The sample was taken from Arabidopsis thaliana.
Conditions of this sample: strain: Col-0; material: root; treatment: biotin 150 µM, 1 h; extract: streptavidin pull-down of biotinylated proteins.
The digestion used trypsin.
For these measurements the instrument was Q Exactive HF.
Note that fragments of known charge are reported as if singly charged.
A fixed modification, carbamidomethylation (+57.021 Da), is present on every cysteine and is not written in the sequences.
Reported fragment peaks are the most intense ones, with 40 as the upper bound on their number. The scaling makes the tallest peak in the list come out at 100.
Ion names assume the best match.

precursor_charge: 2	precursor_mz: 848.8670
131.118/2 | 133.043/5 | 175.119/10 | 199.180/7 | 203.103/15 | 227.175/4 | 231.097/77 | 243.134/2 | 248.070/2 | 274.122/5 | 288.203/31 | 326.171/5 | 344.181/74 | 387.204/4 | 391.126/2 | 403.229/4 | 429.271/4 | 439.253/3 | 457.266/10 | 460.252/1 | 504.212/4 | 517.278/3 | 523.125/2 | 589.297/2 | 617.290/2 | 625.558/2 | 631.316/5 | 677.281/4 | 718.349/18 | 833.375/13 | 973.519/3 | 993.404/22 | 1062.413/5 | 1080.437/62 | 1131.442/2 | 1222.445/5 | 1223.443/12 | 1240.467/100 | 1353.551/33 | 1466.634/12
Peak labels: y10 (1240.47), b2 (231.10), b3 (344.18), y9 (1080.44), y11 (1353.55), y2 (288.20), y8 (993.40), y6 (718.35), a2 (203.10), y7 (833.38), y12 (1466.63), y10-NH3 (1223.44), y1 (175.12), b4 (457.27), internal-LL-CO (199.18), imm C(cam) (133.04), internal-LC (274.12), b3-H2O (326.17), y5 (631.32), y3 (403.23), internal-LL (227.18), y11++ (677.28), a4 (429.27), internal-LLC (387.20), y4 (517.28), b4-H2O (439.25), internal-EL (243.13), internal-CSCD (523.13), internal-CS (248.07), a5 (589.30), b5 (617.29)
Interpretation: TELLCSCDSNNDIR, 0.99
Formula: C65H109N21O28S2
Matched intensity: 96%
Backbone bonds with an ion: 12 of 13
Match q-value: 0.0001